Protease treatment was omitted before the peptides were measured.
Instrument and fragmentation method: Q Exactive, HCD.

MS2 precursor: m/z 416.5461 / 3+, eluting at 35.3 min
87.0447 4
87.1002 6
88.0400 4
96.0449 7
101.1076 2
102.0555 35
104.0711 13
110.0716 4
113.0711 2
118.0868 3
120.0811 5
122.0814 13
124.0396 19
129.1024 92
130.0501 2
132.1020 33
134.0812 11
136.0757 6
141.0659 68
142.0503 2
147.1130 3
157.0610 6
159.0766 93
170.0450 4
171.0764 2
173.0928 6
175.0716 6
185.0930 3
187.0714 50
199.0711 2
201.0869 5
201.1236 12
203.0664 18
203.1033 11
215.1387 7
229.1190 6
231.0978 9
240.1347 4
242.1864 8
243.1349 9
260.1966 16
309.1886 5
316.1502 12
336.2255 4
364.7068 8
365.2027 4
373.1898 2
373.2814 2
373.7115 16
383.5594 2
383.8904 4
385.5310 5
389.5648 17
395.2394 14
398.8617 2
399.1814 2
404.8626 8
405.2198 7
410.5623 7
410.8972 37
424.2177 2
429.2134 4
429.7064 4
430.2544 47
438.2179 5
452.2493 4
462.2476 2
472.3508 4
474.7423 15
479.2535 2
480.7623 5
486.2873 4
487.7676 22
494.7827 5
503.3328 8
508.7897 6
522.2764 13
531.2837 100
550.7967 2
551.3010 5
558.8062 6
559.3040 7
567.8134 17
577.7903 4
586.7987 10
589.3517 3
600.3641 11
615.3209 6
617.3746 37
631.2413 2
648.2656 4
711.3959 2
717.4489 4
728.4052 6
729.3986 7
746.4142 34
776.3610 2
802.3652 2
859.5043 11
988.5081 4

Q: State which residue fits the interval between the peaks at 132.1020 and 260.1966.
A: Measured gap 128.0946 versus residue mass 128.0950: a match to lysine (K).

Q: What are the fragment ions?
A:
| m/z | ion |
|---|---|
| 88.0400 | D immonium |
| 101.1076 | K immonium |
| 102.0555 | E immonium |
| 132.1020 | y1 |
| 159.0766 | a2 |
| 175.0716 | int. SD-CO |
| 187.0714 | b2 |
| 201.1236 | int. DL-CO |
| 203.0664 | int. SD |
| 215.1387 | int. LE-CO |
| 229.1190 | int. DL |
| 242.1864 | y2-H2O |
| 243.1349 | int. LE |
| 260.1966 | y2 |
| 309.1886 | y5²⁺ |
| 316.1502 | int. SDL |
| 364.7068 | y6-H2O²⁺ |
| 365.2027 | y6-NH3²⁺ |
| 373.7115 | y6²⁺ |
| 430.2544 | y7²⁺ |
| 479.2535 | y8-NH3²⁺ |
| 487.7676 | y8²⁺ |
| 503.3328 | y4 |
| 522.2764 | y9-H2O²⁺ |
| 531.2837 | y9²⁺ |
| 586.7987 | y10-H2O²⁺ |
| 617.3746 | y5 |
| 728.4052 | y6-H2O |
| 746.4142 | y6 |
| 859.5043 | y7 |

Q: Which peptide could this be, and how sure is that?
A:
  GESDLENSRKL [0.99]
Likely also present: KEM(ox)QDKVIKL, charge 3, m/z 416.57; its peaks: y3 373.2814, y4 472.3508, b5 648.2656, b6 776.3610, b8 988.5081